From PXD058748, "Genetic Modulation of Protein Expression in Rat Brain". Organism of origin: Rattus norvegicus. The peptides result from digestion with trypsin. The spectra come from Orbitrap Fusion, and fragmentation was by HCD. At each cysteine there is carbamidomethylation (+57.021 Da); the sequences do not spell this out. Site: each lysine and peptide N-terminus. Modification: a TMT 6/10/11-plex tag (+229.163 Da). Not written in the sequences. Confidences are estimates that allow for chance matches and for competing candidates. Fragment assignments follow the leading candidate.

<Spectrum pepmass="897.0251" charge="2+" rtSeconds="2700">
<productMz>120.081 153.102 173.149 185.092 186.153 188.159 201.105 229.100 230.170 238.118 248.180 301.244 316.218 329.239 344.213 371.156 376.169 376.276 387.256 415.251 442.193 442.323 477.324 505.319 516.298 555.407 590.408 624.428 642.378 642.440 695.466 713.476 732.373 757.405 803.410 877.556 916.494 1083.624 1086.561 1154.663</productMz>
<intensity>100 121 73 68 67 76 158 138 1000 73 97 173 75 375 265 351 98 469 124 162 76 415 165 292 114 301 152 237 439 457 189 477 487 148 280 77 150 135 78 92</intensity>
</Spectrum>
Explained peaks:
m/z 376.276: y1
m/z 477.324: y2
m/z 590.408: y3
m/z 877.556: y6
m/z 344.213: b1
m/z 415.251: b2
m/z 516.298: b3
m/z 732.373: b5
m/z 803.410: b6
m/z 916.494: b7
m/z 1086.561: b9-H2O
m/z 316.218: a1
m/z 387.256: a2
m/z 230.170: whole tag
Best match: NATTDALTSVLTK, probability 0.99
Mods: only the fixed ones; Formula: C72[13C]8H139N17[15N]2O26; Monoisotopic mass: 1792.0348 Da; Error: +0.5 ppm; Explained intensity: 41%; Backbone bonds with an ion: 9 of 12; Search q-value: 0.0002